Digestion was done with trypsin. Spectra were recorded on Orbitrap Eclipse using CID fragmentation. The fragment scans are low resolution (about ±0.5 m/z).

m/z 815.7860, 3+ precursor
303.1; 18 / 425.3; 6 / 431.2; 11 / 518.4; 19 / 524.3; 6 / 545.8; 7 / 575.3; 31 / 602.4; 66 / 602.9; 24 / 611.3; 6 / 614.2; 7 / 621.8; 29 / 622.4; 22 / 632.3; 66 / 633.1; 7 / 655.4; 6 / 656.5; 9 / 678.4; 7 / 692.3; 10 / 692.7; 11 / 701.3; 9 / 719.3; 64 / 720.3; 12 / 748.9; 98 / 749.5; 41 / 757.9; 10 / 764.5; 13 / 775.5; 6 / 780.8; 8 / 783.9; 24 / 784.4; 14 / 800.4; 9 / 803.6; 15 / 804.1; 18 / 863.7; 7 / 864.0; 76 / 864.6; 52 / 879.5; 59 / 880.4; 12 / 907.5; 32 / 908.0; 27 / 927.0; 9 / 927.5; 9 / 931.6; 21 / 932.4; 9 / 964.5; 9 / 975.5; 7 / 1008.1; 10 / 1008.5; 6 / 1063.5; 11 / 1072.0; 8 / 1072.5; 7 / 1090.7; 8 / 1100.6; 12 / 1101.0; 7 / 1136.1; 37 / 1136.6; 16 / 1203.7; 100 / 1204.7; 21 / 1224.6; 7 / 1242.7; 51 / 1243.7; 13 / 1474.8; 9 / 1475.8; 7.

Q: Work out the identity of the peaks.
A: 303.1 y3, 431.2 y4, 518.4 y5, 575.3 y6, 632.3 y7, 719.3 y8, 931.6 y10, 1242.7 y13, 621.8 y13++, 678.4 y14++, 783.9 y16++, 764.5 b5, 879.5 b6, 1090.7 b8, 545.8 b8++, 1203.7 b9, 602.4 b9++, 757.9 b12++, 864.0 b14++, 907.5 b15++, 964.5 b17++, 1008.1 b18++, 1072.0 b19++, 1100.6 b20++, 1136.1 b21++, 614.2 y7-H2O, 800.4 y9-H2O, 692.3 b11-H2O++, 748.9 b12-H2O++, 701.3 y8-H2O or b11++, 927.5 b16-H2O++ or b16-NH3++, 633.1 y7 isotope, 720.3 y8 isotope, 880.4 b6 isotope, 932.4 y10 isotope, 1204.7 b9 isotope, 1243.7 y13 isotope

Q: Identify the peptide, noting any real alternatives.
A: (+304.21)-AAFGLDPNLPTLLVSGGSQGAR
Match confidence: confident

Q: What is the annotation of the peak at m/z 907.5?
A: The annotation at m/z 907.5 is b15++, which stands for the first 15 residues (AAFGLDPNLPTLLVS), charge 2+.